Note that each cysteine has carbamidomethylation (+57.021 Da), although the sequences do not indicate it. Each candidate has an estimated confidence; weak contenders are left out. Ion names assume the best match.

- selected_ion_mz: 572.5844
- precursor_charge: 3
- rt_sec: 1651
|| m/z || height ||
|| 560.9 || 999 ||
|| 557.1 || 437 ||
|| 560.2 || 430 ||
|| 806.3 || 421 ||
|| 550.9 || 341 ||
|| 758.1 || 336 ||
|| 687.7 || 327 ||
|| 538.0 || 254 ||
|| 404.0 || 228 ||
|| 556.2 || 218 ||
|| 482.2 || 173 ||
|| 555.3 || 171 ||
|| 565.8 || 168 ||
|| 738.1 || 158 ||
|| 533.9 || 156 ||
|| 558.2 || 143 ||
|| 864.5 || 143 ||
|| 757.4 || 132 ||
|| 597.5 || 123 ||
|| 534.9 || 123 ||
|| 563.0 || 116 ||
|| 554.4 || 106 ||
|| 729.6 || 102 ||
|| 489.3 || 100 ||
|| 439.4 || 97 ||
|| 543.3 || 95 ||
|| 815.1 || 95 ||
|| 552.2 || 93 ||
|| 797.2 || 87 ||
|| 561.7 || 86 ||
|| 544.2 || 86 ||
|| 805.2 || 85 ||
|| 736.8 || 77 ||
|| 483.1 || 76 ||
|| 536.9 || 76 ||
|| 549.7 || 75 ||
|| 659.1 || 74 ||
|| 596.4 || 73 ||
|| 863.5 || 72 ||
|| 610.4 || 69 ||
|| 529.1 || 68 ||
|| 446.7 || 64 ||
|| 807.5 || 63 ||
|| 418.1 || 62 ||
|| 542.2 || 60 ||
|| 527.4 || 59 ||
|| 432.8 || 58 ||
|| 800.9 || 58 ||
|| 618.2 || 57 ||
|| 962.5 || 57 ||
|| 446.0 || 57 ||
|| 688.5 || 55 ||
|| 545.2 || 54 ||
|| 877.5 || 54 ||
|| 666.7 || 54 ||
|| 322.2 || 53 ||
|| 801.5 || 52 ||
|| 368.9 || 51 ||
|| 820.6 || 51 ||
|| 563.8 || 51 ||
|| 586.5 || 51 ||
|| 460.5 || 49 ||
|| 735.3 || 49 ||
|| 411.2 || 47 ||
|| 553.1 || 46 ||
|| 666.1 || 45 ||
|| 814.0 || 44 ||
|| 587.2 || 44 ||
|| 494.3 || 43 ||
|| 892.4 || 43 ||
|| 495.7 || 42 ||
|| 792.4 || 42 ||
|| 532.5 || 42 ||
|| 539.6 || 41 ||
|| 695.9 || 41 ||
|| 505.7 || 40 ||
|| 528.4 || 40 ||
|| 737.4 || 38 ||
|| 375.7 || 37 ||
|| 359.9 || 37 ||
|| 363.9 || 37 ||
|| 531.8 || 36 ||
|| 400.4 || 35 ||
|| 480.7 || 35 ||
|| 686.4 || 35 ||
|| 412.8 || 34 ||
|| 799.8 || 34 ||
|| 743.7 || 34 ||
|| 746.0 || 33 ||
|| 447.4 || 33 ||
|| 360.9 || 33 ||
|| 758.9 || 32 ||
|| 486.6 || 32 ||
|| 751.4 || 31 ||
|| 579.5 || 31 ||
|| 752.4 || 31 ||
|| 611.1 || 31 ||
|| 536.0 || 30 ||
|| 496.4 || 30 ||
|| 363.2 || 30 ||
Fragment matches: 322.2 y2, 482.2 y3, 483.1 y3 M+1, 560.2 b6, 560.9 b12(2+), 687.7 y12(2+), 738.1 y13(2+), 757.4 y14-18(2+), 806.3 y6, 807.5 y6 M+1, 962.5 y8
Candidates:
  N[Ammonia-loss]SGTGCGHVGPINCFR	doubtful, 30%

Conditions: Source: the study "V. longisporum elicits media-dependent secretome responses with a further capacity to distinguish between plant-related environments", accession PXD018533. This sample is of Verticillium longisporum origin. Sample details: strain: Vl43; material: culture supernatant (exoproteome); medium: simulated xylem medium; time: 4 days in test medium after 4 days pre-culture. Proteins were cut into peptides with trypsin. The peptide ions were fragmented by CID; the mass spectrometer was LTQ Orbitrap Velos. The fragment scans are low resolution (about ±0.5 m/z).